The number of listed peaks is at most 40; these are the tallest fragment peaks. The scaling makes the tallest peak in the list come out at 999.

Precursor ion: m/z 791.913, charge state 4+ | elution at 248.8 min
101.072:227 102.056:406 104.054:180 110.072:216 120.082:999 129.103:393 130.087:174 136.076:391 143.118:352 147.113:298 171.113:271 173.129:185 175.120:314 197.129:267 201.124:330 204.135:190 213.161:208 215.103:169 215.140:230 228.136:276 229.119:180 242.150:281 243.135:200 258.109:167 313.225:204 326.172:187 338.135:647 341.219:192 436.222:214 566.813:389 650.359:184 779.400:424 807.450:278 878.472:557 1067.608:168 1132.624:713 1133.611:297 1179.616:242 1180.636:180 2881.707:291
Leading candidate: GLGLVYELGNEQDQQELVSTLVETLMTGK [fairly high]
Molecular formula: C137H226N34O49S
Source protein: Proteasome adapter and scaffold protein ECM29 (ECPAS, Q5VYK3)
Residues the ladder does not order: G1-L2, V5-V18, S19-L21, T24-L25, M26-T27
Peak assignments:
m/z 101.07: imm. Q
m/z 102.06: imm. E
m/z 104.05: imm. M
m/z 129.10: y1-H2O
m/z 130.09: y1-NH3
m/z 136.08: imm. Y
m/z 143.12: a2
m/z 147.11: y1
m/z 171.11: b2
m/z 204.14: y2
m/z 228.14: b3
m/z 313.23: a4
m/z 341.22: b4
m/z 436.22: y4
m/z 650.36: y6
m/z 779.40: y7
m/z 878.47: y8
m/z 1179.62: y11

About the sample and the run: Source species: Homo sapiens. Experimental condition: material: cell line; clinical group: cervical cancer; strain: ME180C13. Peptides were produced with trypsin as the protease. The technique used to fragment the peptides was HCD.